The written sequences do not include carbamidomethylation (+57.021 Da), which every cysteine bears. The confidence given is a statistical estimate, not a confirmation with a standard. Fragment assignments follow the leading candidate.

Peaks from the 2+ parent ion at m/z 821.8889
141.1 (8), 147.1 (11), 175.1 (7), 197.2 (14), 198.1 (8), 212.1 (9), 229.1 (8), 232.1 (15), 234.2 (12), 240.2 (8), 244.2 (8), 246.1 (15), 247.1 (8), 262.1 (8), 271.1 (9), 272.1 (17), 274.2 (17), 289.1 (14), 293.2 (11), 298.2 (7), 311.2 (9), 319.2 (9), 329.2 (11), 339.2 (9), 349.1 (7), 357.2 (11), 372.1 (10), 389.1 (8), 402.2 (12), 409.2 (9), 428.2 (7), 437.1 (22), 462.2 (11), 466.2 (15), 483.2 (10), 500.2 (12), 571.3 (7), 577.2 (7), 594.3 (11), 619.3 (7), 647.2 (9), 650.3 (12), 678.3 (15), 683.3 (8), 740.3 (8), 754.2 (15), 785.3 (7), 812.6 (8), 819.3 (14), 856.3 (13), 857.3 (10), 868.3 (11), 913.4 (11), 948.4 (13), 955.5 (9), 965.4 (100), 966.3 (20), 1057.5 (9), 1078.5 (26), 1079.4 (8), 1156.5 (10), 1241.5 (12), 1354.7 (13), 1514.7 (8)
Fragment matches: 147.1 -> y1 +K, 262.1 -> y2 +D, 319.2 -> y3 +G, 466.2 -> y4 +F, 594.3 -> y5 +Q, 754.2 -> y6 +C, 868.3 -> y7 +N, 965.4 -> y8 +P, 483.2 -> y8^2, 1078.5 -> y9 +L, 1241.5 -> y10 +Y, 1354.7 -> y11 +L, 1514.7 -> y12 +C, 289.1 -> b2 +KC, 402.2 -> b3 +L, 678.3 -> b5 +YL, 244.2 -> y2-18, 577.2 -> y5-17, 948.4 -> y8-17, 271.1 -> b2-18, 272.1 -> b2-17, 650.3 -> a5, 966.3 -> y8 isotope, 1079.4 -> y9 isotope
Assignment: KCLYLPNCQFGDK, 99%
Mods: only the fixed ones | Precursor mass error: -0.7 ppm | Share of listed intensity explained: 49% | Cleavages seen: 12 of 12 | Measured neutral mass: 1641.763 Da | Order taken from the database: none

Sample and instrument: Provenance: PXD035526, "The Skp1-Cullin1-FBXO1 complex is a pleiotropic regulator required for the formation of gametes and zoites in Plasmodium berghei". Organism: Plasmodium berghei anka. The sample: strain: ANKA; extract: anti-HA co-immunoprecipitation. Fragment masses are of low resolution, good to about 0.5 m/z.